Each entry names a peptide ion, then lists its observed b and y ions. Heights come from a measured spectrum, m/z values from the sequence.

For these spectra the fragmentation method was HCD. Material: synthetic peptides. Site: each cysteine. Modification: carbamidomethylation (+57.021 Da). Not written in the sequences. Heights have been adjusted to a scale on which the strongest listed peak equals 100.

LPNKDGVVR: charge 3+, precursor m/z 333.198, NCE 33
430.277 100.00 y4+
545.304 87.99 y5+
787.442 49.00 y7+
673.399 48.00 y6+
175.119 38.99 y1+
274.187 23.00 y2+
337.203 13.00 y6++
442.751 9.00 y8++
373.256 6.00 y3+
394.225 6.00 y7++

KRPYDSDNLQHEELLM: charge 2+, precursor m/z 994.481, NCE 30
806.871 100.00 b13++
863.413 87.99 b14++
919.955 58.01 b15++
742.350 42.99 b12++
677.829 18.99 b11++
1217.591 17.00 b10+
660.346 14.00 b5+
862.405 10.00 b7+
771.371 9.00 y6+
285.203 8.00 b2+
1089.532 6.00 b9+
976.448 4.00 b8+
609.299 3.00 b10++
930.433 3.00 y15++
1354.650 3.00 b11+
263.142 2.00 y2+
1126.556 2.00 y9+

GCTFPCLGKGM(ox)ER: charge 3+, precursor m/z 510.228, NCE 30
532.255 100.00 y9++
605.789 23.00 y10++
656.313 21.00 y11++
218.059 11.00 b2+
483.728 8.00 y8++
693.335 8.00 y6+
1063.502 8.00 y9+
806.419 6.00 y7+
508.218 4.00 y4+
175.119 3.00 y1+
319.107 3.00 b3+
966.450 3.00 y8+
636.313 2.00 y5+
347.171 1.00 y6++
403.713 1.00 y7++

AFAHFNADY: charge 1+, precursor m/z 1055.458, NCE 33
427.209 100.00 b4+
574.277 50.00 b5+
688.320 33.01 b6+
766.315 24.00 y6+
874.384 20.00 b8+
759.357 18.01 b7+
219.113 8.00 b2+
837.353 6.00 y7+
290.150 3.00 b3+
629.257 3.00 y5+
182.081 2.00 y1+
368.145 2.00 y3+
482.188 2.00 y4+
984.421 1.00 y8+

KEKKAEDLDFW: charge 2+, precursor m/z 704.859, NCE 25
602.814 100.00 b10++
205.097 31.01 y1+
1057.552 29.00 b9+
352.166 27.00 y2+
1204.621 23.00 b10+
529.280 22.00 b9++
942.525 12.00 b8+
829.441 8.00 b7+
1023.478 6.00 y8+
1151.573 6.00 y9+
714.414 5.00 b6+
1280.616 5.00 y10+
471.766 4.00 b8++
258.145 3.00 b2+
514.335 3.00 b4+
640.812 3.00 y10++
386.240 2.00 b3+
467.193 2.00 y3+
585.372 2.00 b5+
824.346 2.00 y6+

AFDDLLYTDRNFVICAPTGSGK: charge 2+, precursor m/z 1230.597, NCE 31
546.288 100.00 y6+
777.356 37.01 y8+
617.325 32.01 y7+
890.440 27.00 y9+
348.188 22.00 y4+
1683.838 21.00 b14+
1006.517 20.00 y18++
1914.906 18.99 b16+
1570.754 15.00 b13+
1064.031 13.00 y19++
291.166 11.00 y3+
449.167 11.00 b4+
562.251 11.00 b5+
204.134 9.00 y2+
1406.721 9.00 y13+
1843.868 9.00 b15+
675.335 8.00 b6+
1622.796 8.00 y15+
1785.859 8.00 y16+
893.433 7.00 y16++
949.975 6.00 y17++
989.508 6.00 y10+
1471.685 6.00 b12+
219.113 5.00 b2+
449.235 5.00 y5+
703.864 5.00 y13++
736.346 4.00 b12++
1121.544 4.00 y20++
1324.617 4.00 b11+
147.113 3.00 y1+
334.140 3.00 b3+
785.880 3.00 b13++
811.901 3.00 y15++
838.398 3.00 b7+
1210.574 3.00 b10+
1250.620 3.00 y12+
1898.943 3.00 y17+
1054.473 2.00 b9+
1136.577 2.00 y11+
1521.748 2.00 y14+
922.438 1.00 b15++
939.446 1.00 b8+
1195.078 1.00 y21++

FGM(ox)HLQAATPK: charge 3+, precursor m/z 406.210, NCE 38
244.166 100.00 y2+
147.113 25.00 y1+
345.213 12.00 y3+
433.248 11.00 y8++
615.346 10.00 y6+
728.430 10.00 y7+
487.287 8.00 y5+
489.191 5.00 b4+
205.097 4.00 b2+
352.133 4.00 b3+
602.276 4.00 b5+
865.489 3.00 y8+
365.671 2.00 b6++
416.250 2.00 y4+
801.371 2.00 b7+
401.189 1.00 b7++
730.334 1.00 b6+

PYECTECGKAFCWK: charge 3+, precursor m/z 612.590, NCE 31
869.855 100.00 y13++
788.323 96.00 y12++
723.802 66.99 y11++
261.123 45.00 b2+
711.328 42.99 y5+
147.113 28.00 y1+
333.192 27.00 y2+
493.223 26.00 y3+
640.291 25.00 y4+
896.445 25.00 y7+
390.166 22.00 b3+
528.741 22.00 y8++
1056.475 22.00 y8+
643.786 17.00 y10++
1286.566 14.00 y10+
1185.518 11.00 y9+
839.423 8.00 y6+
550.197 7.00 b4+
593.263 7.00 y9++
598.739 6.00 b10++
448.726 5.00 y7++
651.244 5.00 b5+
1446.596 4.00 y11+
420.215 3.00 y6++
752.289 3.00 b12++
940.318 3.00 b7+
672.273 2.00 b11++
997.339 2.00 b8+

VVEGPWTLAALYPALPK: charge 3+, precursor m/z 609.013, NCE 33
525.340 100.00 y5+
244.166 85.99 y2+
688.403 77.98 y6+
872.524 52.00 y8+
943.561 49.00 y9+
801.487 39.99 y7+
199.144 34.01 b2+
769.388 24.00 b7+
147.113 20.00 y1+
357.250 18.01 y3+
668.340 16.00 b6+
1024.546 11.00 b10+
882.472 8.00 b8+
953.509 8.00 b9+
1056.645 7.00 y10+
263.173 6.00 y5++
1157.693 6.00 y11+

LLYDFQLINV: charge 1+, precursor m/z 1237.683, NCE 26
893.477 100.00 b7+
780.393 75.98 b6+
1006.561 42.99 b8+
848.451 15.00 y7+
505.266 12.00 b4+
652.334 10.00 b5+
586.356 9.00 y5+
1120.604 9.00 b9+
227.175 5.00 b2+
390.239 3.00 b3+
232.129 2.00 y2+
345.213 2.00 y3+
458.297 2.00 y4+
733.424 2.00 y6+
1011.515 2.00 y8+

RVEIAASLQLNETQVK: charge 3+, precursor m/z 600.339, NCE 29
727.410 100.00 b7+
718.373 82.86 y6+
831.457 74.27 y7+
640.378 54.30 b6+
147.113 45.70 y1+
968.552 42.85 b9+
840.494 37.13 b8+
959.516 37.13 y8+
569.341 34.28 b5+
604.330 22.85 y5+
475.287 20.00 y4+
364.208 17.14 b7++
498.303 14.28 b4+
246.181 8.57 y2+
772.420 8.57 y14++
1081.636 8.57 b10+
320.692 5.71 b6++
374.240 5.71 y3+
385.219 5.71 b3+
420.751 5.71 b8++
821.954 5.71 y15++

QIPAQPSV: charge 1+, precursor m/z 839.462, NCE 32
598.320 100.00 y6+
302.171 93.99 y3+
205.118 27.00 y2+
242.150 22.00 b2+
538.298 22.00 b5+
430.230 18.01 y4+
410.240 13.00 b4+
711.404 4.00 y7+
339.203 3.00 b3+

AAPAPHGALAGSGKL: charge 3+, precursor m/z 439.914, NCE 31
504.285 100.00 y11++
588.330 64.99 y13++
143.081 60.99 b2+
461.272 58.98 y5+
532.309 58.98 y6+
455.759 47.00 y10++
773.452 33.01 y9+
539.804 23.00 y12++
132.102 18.01 y1+
645.393 18.01 y7+
260.197 14.00 y2+
317.218 13.00 y3+
1007.563 13.00 y11+
910.510 10.00 y10+
716.430 9.00 y8+
404.250 7.00 y4+
623.849 6.00 y14++
240.134 3.00 b3+
408.224 3.00 b5+
673.342 3.00 b8+
1078.600 2.00 y12+
202.629 1.00 y4++
301.656 1.00 b7++
311.171 1.00 b4+
501.262 1.00 b12++

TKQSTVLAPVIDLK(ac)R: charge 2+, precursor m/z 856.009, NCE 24
882.541 100.00 y7+
1066.662 79.98 y9+
953.578 54.98 y8+
829.478 52.00 b8+
645.357 41.99 b6+
758.441 25.00 b7+
1353.810 24.00 y12+
1165.730 22.00 y10+
1266.778 9.00 y11+
1481.869 8.00 y13+
230.150 7.00 b2+
358.208 7.00 b3+
546.288 7.00 b5+
445.241 6.00 b4+
741.438 6.00 y13++
627.359 5.00 b12++